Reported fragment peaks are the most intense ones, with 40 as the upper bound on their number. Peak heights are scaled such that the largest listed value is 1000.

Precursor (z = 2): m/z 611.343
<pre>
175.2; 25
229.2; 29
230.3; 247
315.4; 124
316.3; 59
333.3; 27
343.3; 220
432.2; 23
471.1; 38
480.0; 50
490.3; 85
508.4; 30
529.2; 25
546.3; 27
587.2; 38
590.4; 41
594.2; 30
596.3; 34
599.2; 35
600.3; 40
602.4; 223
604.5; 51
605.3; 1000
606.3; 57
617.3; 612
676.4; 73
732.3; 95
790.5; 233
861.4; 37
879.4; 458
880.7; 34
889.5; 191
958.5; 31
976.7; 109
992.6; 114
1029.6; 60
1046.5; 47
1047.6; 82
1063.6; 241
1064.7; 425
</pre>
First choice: (+229.16)-IFDANVSAR, probability 0.99
Modifications: a TMT 6/10/11-plex tag on the N-terminus; Elemental formula: C51[13C]4H89N14[15N]O16; Calculated mass: 1220.6716 Da; Explained intensity: 73%; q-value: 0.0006; Observed mass: 1220.671 Da; Residues the ladder does not order: none
Fragment assignments:
| m/z | ion |
|---|---|
| 605.3 | b3 |
| 617.3 | y6 |
| 879.4 | y8 |
| 790.5 | b5 |
| 602.4 | prec-H2O(2+) |
| 343.3 | b1 |
| 889.5 | b6 |
| 315.4 | a1 |
| 976.7 | b7 |
| 732.3 | y7 |
| 490.3 | b2 |
| 1047.6 | b8 |
| 676.4 | b4 |
| 1029.6 | b8-H2O |
| 606.3 | b3+i |
| 600.3 | y6-NH3 |
| 587.2 | b3-H2O |
| 861.4 | y8-H2O |
| 958.5 | b7-H2O |
| 229.2 | y2-NH3 |
| 333.3 | y3 |
| 546.3 | y5 |
| 529.2 | y5-NH3 |
| 175.2 | y1 |
| 432.2 | y4 |

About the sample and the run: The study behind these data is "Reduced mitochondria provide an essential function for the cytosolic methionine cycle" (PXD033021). The sample derives from Paratrimastix pyriformis. Conditions of this sample: material: cells; tmt channels: differential centrifugation subcellular fractions (LOPIT). Protease for the digest: trypsin. Fragment spectra were generated by CID and measured on Orbitrap Fusion. MS2 resolution: low (0.5 m/z tolerance).